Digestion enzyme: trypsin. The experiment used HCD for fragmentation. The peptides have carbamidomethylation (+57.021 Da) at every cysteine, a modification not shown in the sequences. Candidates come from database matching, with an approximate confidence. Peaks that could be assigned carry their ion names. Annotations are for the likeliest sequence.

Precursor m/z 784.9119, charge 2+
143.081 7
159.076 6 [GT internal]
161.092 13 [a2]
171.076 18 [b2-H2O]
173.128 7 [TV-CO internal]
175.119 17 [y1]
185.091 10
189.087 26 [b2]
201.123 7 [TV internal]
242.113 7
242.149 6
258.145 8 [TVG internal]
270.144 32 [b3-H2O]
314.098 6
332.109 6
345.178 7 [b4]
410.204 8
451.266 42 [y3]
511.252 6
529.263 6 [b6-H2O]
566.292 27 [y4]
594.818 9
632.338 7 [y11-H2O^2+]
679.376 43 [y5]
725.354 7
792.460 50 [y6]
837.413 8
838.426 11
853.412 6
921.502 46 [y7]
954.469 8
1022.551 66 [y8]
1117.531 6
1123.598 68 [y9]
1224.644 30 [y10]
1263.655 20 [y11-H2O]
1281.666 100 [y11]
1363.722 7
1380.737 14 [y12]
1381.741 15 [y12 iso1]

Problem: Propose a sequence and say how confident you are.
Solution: STVGTTTEIIDYLR 0.99
Another precursor seems to contribute: YDANNIYLAAQYTQTYNATR (3+), giving y6 (725.354), y7 (853.412), y8 (954.469), y9 (1117.531)